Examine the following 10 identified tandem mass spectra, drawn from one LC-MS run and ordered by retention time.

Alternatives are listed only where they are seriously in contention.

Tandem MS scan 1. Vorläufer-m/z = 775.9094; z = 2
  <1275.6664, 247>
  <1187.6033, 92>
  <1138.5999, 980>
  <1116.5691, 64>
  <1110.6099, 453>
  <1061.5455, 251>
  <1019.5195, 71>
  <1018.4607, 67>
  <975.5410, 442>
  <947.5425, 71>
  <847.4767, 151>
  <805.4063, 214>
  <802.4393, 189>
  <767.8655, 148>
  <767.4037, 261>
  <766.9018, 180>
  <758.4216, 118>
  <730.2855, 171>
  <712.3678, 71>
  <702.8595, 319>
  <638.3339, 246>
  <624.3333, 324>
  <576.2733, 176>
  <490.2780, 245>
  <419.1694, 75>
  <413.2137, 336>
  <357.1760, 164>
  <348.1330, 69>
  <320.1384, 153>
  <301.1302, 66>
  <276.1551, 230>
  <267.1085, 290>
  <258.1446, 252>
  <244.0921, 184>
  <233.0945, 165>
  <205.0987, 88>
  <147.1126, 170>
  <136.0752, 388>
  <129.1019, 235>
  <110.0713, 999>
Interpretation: VAYRPLFQYHEK [high]
Precursor mass error: +0.1 ppm
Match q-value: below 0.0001
Order taken from the database: V1-R4, P5-F7
Annotation:
* 110.0713 = H immonium
* 129.1019 = y1-H2O
* 136.0752 = Y immonium
* 147.1126 = y1
* 258.1446 = y2-H2O
* 267.1085 = int(HE)
* 276.1551 = y2
* 301.1302 = int(YH)
* 413.2137 = y3
* 490.2780 = b4
* 576.2733 = y4
* 638.3339 = b10(2+)
* 702.8595 = b11(2+)
* 766.9018 = parent-H2O(2+)
* 767.4037 = parent-NH3(2+)
* 847.4767 = b7
* 947.5425 = a8
* 975.5410 = b8
* 1061.5455 = y8
* 1110.6099 = a9
* 1138.5999 = b9
* 1275.6664 = b10

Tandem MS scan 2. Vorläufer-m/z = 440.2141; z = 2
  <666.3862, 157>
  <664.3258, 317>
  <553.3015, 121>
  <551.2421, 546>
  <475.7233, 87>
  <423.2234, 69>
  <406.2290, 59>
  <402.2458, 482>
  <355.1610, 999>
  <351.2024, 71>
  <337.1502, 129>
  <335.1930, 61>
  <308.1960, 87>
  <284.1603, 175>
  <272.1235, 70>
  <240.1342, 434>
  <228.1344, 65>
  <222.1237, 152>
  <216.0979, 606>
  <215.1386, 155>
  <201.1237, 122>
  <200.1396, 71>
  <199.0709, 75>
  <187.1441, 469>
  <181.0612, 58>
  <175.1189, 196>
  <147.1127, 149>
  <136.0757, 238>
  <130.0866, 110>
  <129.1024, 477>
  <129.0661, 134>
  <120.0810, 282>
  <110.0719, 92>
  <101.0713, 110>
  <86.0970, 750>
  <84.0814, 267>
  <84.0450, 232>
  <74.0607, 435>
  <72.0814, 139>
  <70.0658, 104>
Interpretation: TNLC(mmts)GAVR [high]
Precursor mass error: +3.9 ppm
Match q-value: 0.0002
Order taken from the database: T1-N2, G5-V7
Annotation:
* 72.0814 = V immonium
* 74.0607 = a1
* 86.0970 = L/I immonium
* 175.1189 = y1
* 199.0709 = b2-NH3
* 216.0979 = b2
* 228.1344 = int(GAV)
* 402.2458 = y4
* 551.2421 = y5
* 664.3258 = y6
Probably mixed in: TLIFASTK/2 at m/z 440.76, with y1 147.1127, b2 215.1386, y3 335.1930, y4 406.2290, y5 553.3015, y6 666.3862

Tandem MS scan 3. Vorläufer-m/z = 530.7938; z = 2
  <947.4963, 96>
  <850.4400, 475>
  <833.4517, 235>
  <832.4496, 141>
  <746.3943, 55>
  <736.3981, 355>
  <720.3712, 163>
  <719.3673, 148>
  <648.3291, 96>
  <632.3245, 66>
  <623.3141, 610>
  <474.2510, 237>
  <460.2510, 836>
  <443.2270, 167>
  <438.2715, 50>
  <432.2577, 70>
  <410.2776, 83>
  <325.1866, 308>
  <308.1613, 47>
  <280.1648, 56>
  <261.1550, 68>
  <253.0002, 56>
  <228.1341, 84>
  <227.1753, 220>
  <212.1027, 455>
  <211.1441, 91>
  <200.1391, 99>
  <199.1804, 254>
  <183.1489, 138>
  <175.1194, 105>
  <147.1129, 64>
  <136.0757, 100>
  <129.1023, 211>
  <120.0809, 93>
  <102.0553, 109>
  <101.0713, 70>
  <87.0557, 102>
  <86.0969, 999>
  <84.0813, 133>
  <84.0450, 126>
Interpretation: LPNIYPSTR [high]
Precursor mass error: +1.7 ppm
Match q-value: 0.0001
Order taken from the database: P6-T8
Annotation:
* 86.0969 = L/I immonium
* 87.0557 = N immonium
* 136.0757 = Y immonium
* 175.1194 = y1
* 183.1489 = a2
* 200.1391 = int(NI-CO)
* 211.1441 = b2
* 212.1027 = int(PN)
* 228.1341 = int(NI)
* 308.1613 = b3-NH3
* 325.1866 = b3
* 410.2776 = a4
* 438.2715 = b4
* 443.2270 = y4-NH3
* 460.2510 = y4
* 474.2510 = y8(2+)
* 623.3141 = y5
* 719.3673 = y6-NH3
* 736.3981 = y6
* 850.4400 = y7
* 947.4963 = y8

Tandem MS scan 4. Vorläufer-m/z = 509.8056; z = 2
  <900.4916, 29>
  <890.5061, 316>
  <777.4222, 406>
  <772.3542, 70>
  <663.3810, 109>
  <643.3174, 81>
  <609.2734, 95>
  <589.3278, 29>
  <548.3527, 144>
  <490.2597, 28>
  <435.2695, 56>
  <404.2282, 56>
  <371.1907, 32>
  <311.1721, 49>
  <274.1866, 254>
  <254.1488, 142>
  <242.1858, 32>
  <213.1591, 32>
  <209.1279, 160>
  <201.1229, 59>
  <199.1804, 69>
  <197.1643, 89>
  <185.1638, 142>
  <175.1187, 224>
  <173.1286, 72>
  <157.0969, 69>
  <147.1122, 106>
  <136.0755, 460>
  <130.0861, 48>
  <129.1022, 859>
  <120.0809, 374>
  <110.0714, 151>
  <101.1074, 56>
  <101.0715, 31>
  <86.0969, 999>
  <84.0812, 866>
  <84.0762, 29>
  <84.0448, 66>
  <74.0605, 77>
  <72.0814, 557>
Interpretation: KLNDLIFR [high]
Precursor mass error: -0.5 ppm
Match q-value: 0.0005
Order taken from the database: I6-F7
Annotation:
* 84.0812 = K-NH3 immonium
* 86.0969 = L/I immonium
* 101.1074 = a1
* 120.0809 = F immonium
* 175.1187 = y1
* 242.1858 = b2
* 435.2695 = y3
* 548.3527 = y4
* 663.3810 = y5
* 777.4222 = y6
* 890.5061 = y7

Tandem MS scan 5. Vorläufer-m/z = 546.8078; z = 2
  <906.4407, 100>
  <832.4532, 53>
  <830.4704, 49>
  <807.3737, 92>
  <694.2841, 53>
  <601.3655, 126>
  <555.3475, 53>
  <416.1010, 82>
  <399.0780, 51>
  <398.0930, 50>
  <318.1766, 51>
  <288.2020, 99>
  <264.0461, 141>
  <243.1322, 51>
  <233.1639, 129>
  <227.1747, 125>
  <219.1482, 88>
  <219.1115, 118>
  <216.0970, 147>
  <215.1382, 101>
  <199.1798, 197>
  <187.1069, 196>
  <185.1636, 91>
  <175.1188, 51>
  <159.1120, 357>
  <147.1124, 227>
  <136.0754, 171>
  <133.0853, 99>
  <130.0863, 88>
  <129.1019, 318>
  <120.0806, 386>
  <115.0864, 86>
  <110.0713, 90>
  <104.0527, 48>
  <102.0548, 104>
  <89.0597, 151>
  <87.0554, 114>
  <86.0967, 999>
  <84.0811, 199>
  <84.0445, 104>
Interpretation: TNYIALVGGGK [high]
Precursor mass error: +3.2 ppm
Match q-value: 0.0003
Order taken from the database: T1-N2, Y3-I4, A5-V7
Annotation:
* 84.0811 = K-NH3 immonium
* 86.0967 = L/I immonium
* 87.0554 = N immonium
* 129.1019 = y1-H2O
* 130.0863 = y1-NH3
* 136.0754 = Y immonium
* 147.1124 = y1
* 187.1069 = y2-NH3
* 216.0970 = b2
* 318.1766 = y4
* 601.3655 = y7
* 832.4532 = b8

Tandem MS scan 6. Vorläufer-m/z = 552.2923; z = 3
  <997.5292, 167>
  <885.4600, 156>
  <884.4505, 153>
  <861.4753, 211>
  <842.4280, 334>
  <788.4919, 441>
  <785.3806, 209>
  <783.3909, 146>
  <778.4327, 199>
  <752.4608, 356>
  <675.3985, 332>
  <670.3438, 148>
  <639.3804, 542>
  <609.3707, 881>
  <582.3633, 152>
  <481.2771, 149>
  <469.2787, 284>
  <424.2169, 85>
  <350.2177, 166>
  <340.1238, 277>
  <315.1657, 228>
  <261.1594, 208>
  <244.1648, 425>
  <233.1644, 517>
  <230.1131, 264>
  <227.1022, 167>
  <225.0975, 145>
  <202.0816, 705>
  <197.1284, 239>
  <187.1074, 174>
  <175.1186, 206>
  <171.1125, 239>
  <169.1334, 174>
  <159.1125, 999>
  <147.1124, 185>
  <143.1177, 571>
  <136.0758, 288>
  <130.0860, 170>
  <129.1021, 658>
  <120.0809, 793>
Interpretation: SVDDLKLVDELSHGK [fairly high]
Precursor mass error: -1.4 ppm
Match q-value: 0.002
Order taken from the database: S1-V2, D3-K6, E10-G14
Annotation:
* 129.1021 = y1-H2O
* 130.0860 = y1-NH3
* 147.1124 = y1
* 159.1125 = a2
* 187.1074 = b2
* 670.3438 = y6
* 785.3806 = y7
* 884.4505 = y8
* 885.4600 = y8 isotope
* 997.5292 = y9

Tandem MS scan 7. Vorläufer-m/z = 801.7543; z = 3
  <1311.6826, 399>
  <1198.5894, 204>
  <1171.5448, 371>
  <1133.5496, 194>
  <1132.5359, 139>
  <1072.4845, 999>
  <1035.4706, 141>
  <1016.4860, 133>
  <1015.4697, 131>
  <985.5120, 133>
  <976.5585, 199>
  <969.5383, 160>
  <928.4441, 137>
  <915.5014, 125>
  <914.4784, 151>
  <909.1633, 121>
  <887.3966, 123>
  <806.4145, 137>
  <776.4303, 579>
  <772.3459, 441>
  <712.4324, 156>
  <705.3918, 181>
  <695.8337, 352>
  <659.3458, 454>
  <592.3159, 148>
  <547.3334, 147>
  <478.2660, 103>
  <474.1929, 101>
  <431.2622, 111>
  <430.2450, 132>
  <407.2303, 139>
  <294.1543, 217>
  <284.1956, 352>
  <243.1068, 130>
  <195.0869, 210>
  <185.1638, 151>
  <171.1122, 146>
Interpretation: VIDKTEEVANQAESIAINAM(ox)IK [fairly high]
Precursor mass error: +2.0 ppm
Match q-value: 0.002
Order taken from the database: V1-V8, N10-I15, M20-K22
Annotation:
* 185.1638 = a2
* 407.2303 = y3
* 478.2660 = y4
* 592.3159 = y5
* 705.3918 = y6
* 712.4324 = y7-CH4SO
* 776.4303 = y7
* 914.4784 = b8
* 985.5120 = b9

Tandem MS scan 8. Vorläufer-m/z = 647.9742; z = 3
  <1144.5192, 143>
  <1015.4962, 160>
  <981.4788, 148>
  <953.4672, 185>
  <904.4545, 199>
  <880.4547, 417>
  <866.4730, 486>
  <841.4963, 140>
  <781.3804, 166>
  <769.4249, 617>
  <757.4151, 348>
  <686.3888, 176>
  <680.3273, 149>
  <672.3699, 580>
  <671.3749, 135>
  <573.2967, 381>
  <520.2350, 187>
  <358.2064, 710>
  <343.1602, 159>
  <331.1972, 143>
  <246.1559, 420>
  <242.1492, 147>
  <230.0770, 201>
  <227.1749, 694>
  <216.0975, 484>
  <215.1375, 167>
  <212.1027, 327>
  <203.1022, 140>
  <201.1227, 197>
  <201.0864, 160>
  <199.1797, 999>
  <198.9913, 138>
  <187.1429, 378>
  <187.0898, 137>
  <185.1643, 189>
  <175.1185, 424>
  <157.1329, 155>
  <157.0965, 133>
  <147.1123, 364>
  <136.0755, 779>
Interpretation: TTSSC(mmts)SIAIQM(ox)ALSQPNK [fairly high]
Precursor mass error: +0.1 ppm
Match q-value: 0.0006
Order taken from the database: S3-Q10, S14-Q15, P16-N17
Annotation:
* 147.1123 = y1
* 203.1022 = b2
* 358.2064 = y3
* 573.2967 = y5
* 686.3888 = y6
* 757.4151 = y7
* 904.4545 = y8
* 1015.4962 = y9-NH3

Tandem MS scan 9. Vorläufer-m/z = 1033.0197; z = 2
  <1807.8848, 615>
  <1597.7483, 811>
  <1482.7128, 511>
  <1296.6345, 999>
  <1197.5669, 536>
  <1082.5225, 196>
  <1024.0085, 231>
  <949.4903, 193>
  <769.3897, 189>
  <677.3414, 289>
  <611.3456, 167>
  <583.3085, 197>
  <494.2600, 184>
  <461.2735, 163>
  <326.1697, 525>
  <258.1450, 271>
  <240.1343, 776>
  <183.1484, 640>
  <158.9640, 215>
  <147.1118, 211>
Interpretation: EKPIDSVVDEYLSESVQK [high]
Precursor mass error: -0.7 ppm
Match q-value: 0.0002
Order taken from the database: E1-K2, P3-I4, S6-V7, E10-L12, S13-E14, S15-Q17
Annotation:
* 147.1118 = y1
* 240.1343 = b2-H2O
* 258.1450 = b2
* 326.1697 = int(PID)
* 461.2735 = y4
* 583.3085 = b5
* 677.3414 = y6
* 769.3897 = b7
* 1024.0085 = parent-H2O(2+)
* 1082.5225 = y9
* 1197.5669 = y10
* 1296.6345 = y11
* 1482.7128 = y13
* 1597.7483 = y14
* 1807.8848 = y16

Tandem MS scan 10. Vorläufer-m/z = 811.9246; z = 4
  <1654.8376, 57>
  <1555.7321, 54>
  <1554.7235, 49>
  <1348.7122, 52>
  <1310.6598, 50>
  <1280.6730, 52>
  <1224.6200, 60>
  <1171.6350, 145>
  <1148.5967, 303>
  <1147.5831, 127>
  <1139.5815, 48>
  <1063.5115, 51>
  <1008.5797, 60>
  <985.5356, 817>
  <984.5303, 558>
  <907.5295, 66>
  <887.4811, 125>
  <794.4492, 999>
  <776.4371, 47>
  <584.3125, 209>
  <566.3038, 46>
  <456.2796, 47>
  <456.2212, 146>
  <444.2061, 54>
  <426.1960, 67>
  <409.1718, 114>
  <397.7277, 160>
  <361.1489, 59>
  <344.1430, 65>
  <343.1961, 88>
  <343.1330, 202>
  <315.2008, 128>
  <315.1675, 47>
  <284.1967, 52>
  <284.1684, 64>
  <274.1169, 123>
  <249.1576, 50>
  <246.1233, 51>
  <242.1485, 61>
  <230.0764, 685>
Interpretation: DNLTAGIIVAGYDDKNKGEVYTIPLGGSVHK [fairly high]
Precursor mass error: -2.5 ppm
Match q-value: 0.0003
Order taken from the database: D1-N2, L3-T4, A5-I7, I8-V20, P24-L25, G26-V29, H30-K31
Annotation:
* 230.0764 = b2
* 242.1485 = int(AGI)
* 284.1684 = y2
* 284.1967 = int(GII)
* 315.1675 = a3
* 343.1961 = int(LTAG)
* 397.7277 = y8(2+)
* 426.1960 = b4-H2O
* 444.2061 = b4
* 566.3038 = y6-H2O
* 584.3125 = y6
* 776.4371 = y8-H2O
* 794.4492 = y8
* 907.5295 = y9
* 1008.5797 = y10
* 1171.6350 = y11
* 1280.6730 = y24(2+)

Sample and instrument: Material from Saccharomyces cerevisiae was analysed. Sample conditions: material: whole cell lysate, affinity pulldown eluate; medium: YPD; time: mid-exponential phase. Enzymatic digestion was performed using trypsin. The measurements were made on Q Exactive.